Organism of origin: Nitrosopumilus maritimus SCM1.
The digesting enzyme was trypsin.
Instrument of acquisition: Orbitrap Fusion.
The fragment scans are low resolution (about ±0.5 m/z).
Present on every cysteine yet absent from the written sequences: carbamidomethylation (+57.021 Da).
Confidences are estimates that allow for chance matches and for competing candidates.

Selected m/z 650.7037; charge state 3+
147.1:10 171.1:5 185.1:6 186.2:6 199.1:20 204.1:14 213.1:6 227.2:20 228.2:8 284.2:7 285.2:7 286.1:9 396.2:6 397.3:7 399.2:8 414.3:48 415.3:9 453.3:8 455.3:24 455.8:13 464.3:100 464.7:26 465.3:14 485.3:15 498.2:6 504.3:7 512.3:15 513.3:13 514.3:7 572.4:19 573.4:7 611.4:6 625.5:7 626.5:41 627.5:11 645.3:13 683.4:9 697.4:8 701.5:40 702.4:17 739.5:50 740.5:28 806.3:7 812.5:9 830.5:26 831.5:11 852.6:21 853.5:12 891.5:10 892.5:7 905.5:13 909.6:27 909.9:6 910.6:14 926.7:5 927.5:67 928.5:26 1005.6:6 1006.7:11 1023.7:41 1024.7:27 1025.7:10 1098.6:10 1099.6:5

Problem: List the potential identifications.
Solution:
- KVGEVILLGNPEESAPLGK, 0.99

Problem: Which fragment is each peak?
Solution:
147.1: y1 +K
204.1: y2 +G
485.3: y5 +APL
572.4: y6 +S
701.5: y7 +E
830.5: y8 +E
927.5: y9 +P
464.3: y9^2
1098.6: y11 +GN
626.5: b6
739.5: b7 +L
852.6: b8 +L
1023.7: b10 +GN
625.5: b12^2 +PE
186.2: y2-H2O
683.4: y7-H2O
812.5: y8-H2O
1005.6: b10-H2O
1006.7: b10-NH3
414.3: y4 or b4
455.3: b9^2 or y9-H2O^2
512.3: b10^2 or y10-H2O^2
909.6: b9 or y9-H2O
573.4: y6 M+1
627.5: b6 M+1
702.4: y7 M+1
740.5: b7 M+1
831.5: y8 M+1
853.5: b8 M+1
928.5: y9 M+1
1024.7: b10 M+1
1099.6: y11 M+1

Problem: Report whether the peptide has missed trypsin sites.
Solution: 1, after K1.

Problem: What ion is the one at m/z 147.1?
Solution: At m/z 147.1: y1, corresponding to the last residue (K), charge 1+.